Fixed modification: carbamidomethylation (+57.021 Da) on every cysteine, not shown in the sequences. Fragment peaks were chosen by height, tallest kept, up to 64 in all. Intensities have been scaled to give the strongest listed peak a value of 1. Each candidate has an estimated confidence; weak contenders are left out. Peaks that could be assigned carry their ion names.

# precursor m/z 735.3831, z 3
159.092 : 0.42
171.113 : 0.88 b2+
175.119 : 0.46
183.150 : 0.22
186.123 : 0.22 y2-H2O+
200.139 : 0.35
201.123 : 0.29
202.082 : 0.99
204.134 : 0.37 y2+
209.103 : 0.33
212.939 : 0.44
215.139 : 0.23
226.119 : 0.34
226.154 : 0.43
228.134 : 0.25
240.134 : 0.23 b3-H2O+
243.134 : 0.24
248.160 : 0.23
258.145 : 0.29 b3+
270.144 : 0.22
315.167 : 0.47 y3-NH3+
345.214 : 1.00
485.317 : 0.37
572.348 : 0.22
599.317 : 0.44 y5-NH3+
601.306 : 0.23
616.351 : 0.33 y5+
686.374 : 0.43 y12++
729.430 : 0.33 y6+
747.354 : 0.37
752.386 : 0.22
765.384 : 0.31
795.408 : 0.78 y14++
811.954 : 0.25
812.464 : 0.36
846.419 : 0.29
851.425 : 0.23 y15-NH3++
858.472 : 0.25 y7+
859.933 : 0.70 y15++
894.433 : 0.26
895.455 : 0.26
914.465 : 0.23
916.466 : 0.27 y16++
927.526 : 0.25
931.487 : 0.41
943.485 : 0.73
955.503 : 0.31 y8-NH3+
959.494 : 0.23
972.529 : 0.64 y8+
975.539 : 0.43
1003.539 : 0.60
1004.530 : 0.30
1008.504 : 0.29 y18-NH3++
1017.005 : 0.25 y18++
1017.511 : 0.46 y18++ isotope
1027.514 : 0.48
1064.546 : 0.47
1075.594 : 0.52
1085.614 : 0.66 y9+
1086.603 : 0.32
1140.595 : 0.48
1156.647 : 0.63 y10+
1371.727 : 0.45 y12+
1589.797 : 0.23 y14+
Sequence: AVSNLESMSQALNELRQQGK as its M+1 isotope (0.90)
Mods: none; Explained intensity: 40%; Bonds covered: 13 of 19; Neutral mass: 2203.127 Da (M+1 peak); Order not fixed by the main ion series: A1-V2, S7-M8, S9-Q10, R16-Q18, G19-K20

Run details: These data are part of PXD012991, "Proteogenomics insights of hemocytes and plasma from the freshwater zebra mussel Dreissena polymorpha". Sample species: Dreissena polymorpha. Digested with trypsin. Instrument used: Q Exactive.